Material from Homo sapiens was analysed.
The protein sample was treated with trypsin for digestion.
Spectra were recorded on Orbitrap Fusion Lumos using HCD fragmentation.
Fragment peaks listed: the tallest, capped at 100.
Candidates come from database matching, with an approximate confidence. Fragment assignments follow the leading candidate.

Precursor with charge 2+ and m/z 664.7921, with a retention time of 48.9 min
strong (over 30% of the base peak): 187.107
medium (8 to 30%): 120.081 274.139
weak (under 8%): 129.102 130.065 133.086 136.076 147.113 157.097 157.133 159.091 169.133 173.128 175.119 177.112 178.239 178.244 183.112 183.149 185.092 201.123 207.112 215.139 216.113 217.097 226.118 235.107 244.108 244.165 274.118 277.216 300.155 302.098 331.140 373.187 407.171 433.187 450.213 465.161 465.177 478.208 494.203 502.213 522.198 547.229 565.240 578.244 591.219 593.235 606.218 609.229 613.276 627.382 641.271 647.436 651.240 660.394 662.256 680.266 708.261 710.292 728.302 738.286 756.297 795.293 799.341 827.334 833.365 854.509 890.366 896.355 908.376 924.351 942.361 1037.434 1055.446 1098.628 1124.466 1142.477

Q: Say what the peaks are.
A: 120.08 -> immonium F | 136.08 -> immonium Y | 157.10 -> SP-CO internal | 159.09 -> immonium W | 173.13 -> LS-CO internal | 183.11 -> LS-H2O internal | 185.09 -> SP internal | 187.11 -> y2 | 201.12 -> LS internal | 207.11 -> a2 | 216.11 -> GW-CO internal | 217.10 -> b2-H2O | 235.11 -> b2 | 244.11 -> GW internal | 274.12 -> b3-H2O | 274.14 -> y3 | 300.16 -> ADL internal | 302.10 -> DAD internal | 331.14 -> SGW internal | 407.17 -> GWY internal | 450.21 -> a4 | 465.16 -> YDAD internal | 465.18 -> WYD internal | 478.21 -> b4 | 494.20 -> SGWY internal | 522.20 -> GWYD internal | 613.28 -> a5 | 641.27 -> b5 | 728.30 -> a6 | 738.29 -> b6-H2O | 756.30 -> b6 | 799.34 -> a7 | 827.33 -> b7 | 833.37 -> y8-H2O | 924.35 -> b8-H2O | 942.36 -> b8 | 1037.43 -> b9-H2O | 1055.45 -> b9 | 1124.47 -> b10-H2O | 1142.48 -> b10

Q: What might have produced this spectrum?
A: FSGWYDADLSPA
P(correct): 0.99
Next best: none close

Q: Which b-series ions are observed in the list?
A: b2, b4, b5, b6, b7, b8, b9 and b10.

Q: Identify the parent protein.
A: Phosphoglycerate mutase 1 (PGAM1, P18669), residues 22 to 33.